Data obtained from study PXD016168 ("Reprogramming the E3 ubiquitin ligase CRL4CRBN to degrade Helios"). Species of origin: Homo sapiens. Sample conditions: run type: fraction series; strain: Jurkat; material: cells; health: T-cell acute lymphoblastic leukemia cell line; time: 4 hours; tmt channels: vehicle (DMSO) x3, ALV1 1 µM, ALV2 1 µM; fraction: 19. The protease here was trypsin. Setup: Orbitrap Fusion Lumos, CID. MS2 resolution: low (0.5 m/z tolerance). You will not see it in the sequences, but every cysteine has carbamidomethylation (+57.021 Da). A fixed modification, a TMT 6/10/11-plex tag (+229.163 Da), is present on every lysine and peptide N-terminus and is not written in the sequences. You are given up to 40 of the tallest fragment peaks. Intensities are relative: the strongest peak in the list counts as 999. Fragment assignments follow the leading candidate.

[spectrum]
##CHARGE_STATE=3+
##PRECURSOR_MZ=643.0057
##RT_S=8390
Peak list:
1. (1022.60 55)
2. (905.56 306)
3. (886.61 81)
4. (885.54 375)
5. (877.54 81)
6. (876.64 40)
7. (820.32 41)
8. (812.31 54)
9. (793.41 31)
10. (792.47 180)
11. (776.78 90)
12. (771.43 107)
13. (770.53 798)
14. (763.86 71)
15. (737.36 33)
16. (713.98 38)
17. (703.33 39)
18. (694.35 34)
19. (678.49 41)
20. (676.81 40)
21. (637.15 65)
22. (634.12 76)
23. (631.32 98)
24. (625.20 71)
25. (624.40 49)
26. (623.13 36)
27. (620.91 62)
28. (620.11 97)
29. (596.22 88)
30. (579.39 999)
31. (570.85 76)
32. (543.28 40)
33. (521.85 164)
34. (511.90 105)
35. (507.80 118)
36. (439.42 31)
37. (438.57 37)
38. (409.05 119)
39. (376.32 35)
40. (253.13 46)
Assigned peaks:
b7++: 579.39
y7 or b11++: 770.53
y8: 885.54
b5: 905.56
b4: 792.47
b6++: 521.85
y9++: 511.90
y8 13C: 886.61
y9: 1022.60
b10++: 713.98
b4 13C: 793.41
Peptide call: DFWNLHDPTALNVR
Confidence: 99%
Molecular formula: C85[13C]4H132N23[15N]O24; From protein: Caskin-2 (CASKIN2, Q8WXE0); Position in protein: 291-304; Species: Homo sapiens; Stretches of unproven order: D1-N4, P8-A10, L11-R14